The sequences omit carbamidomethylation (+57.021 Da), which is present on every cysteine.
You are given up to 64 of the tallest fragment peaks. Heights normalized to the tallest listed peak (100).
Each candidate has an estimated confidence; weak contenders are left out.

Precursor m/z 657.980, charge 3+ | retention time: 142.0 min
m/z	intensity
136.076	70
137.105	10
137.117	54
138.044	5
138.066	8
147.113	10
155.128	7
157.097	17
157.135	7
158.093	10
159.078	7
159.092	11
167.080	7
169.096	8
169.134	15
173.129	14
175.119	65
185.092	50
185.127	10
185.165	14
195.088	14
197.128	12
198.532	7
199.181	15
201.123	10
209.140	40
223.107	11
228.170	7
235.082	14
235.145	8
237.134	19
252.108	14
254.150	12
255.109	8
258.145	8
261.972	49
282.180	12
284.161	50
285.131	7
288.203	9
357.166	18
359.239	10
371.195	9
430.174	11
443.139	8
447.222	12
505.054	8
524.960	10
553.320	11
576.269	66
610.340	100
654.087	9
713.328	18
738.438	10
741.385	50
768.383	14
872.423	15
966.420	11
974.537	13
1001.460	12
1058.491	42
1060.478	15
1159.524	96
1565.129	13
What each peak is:
175.119 y1 +R
288.203 y2 +I
359.239 y3 +A
553.320 y5 +GH
610.340 y6 +G
741.385 y7 +M
371.195 y7++
872.423 y8 +M
1001.460 y9 +E
1058.491 y10 +G
1159.524 y11 +T
158.093 y1-NH3
159.078 a2
258.145 a3
252.108 internal-GGH
136.076 immonium Y
First choice: [Acetyl]-SGVYQHVTGEMMGGHAIR
Certainty: high
Neutral mass: 1970.918 Da | Order not shown by the fragments: S1-V7, G14-H15

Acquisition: organism=Homo sapiens. The sample: method: SILAC spike-in standard, Q Exactive LC-MS/MS. Proteins were cut into peptides with trypsin. Method used for fragmentation: HCD.